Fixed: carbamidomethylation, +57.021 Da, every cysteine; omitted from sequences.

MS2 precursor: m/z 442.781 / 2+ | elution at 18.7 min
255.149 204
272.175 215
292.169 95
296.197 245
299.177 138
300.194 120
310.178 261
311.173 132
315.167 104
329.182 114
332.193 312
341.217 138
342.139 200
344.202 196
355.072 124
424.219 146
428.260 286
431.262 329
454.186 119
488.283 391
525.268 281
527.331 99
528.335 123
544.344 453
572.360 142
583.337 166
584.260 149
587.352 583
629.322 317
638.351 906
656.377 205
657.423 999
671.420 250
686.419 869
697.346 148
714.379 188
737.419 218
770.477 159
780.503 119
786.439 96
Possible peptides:
1. NIILVGAGK, probability 99%
Mods: none; Monoisotopic mass: 883.5491 Da; Share of listed intensity explained: 23%; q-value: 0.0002; Observed mass: 883.547 Da; Residues whose order the peaks leave open: N1-I2, G6-K9
Ion assignments: 332.193 = y4; 431.262 = y5; 544.344 = y6; 657.423 = y7; 341.217 = b3; 315.167 = y4-NH3
Probable second peptide in the scan: FVLTNYK, 2+, precursor 442.75. Ions: 310.178 = y2; 424.219 = y3; 525.268 = y4; 638.351 = y5; 737.419 = y6

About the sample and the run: The material is from Myxococcus xanthus. Conditions of this sample: material: cells; treatment: biotin 100 µM and cephalexin 35 µg/ml; time: 4 h; medium: 1% CTT liquid medium; extract: streptavidin enrichment of biotinylated proteins, on-bead tryptic digest. Proteins were digested with trypsin. For these measurements the instrument was Orbitrap Exploris 480 and fragmentation was done by HCD.